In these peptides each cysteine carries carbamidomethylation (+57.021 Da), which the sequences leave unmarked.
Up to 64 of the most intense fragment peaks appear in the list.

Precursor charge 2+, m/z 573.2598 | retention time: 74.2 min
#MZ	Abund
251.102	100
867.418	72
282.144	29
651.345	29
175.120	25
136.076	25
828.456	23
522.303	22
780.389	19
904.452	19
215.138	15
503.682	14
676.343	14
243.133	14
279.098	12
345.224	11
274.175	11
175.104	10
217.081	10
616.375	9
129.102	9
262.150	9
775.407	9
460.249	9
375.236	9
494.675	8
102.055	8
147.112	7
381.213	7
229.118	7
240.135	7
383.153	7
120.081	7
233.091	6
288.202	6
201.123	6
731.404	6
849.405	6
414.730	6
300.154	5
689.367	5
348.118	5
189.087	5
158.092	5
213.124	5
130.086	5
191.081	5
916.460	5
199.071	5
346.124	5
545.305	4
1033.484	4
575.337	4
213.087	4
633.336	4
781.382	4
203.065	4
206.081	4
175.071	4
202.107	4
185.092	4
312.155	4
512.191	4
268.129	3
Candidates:
* DYSEEFLSR | 99%
Modified residues: none
Molecular formula: C50H72N12O19
Monoisotopic mass: 1144.5037 Da
Precursor mass error: +1.2 ppm
Share of listed intensity explained: 53%
Backbone bonds with an ion: 7 of 8
Measured neutral mass: 1144.505 Da
Order not shown by the fragments: D1-Y2
Annotated peaks:
m/z 175.120: y1+
m/z 262.150: y2+
m/z 375.236: y3+
m/z 522.303: y4+
m/z 651.345: y5+
m/z 780.389: y6+
m/z 867.418: y7+
m/z 279.098: b2+
m/z 158.092: y1-NH3+
m/z 633.336: y5-H2O+
m/z 849.405: y7-H2O+
m/z 348.118: b3-H2O+
m/z 251.102: a2+
m/z 189.087: int. SE-CO
m/z 199.071: int. SE-H2O
m/z 201.123: int. LS
m/z 217.081: int. SE
m/z 346.124: int. SEE
m/z 102.055: immonium E
m/z 120.081: immonium F
m/z 136.076: immonium Y

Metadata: In terms of species, the sample is from Homo sapiens. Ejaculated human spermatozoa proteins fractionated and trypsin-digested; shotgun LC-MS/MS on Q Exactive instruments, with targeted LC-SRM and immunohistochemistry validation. The sample: material: ejaculated spermatozoa. The protease here was trypsin. These are HCD spectra.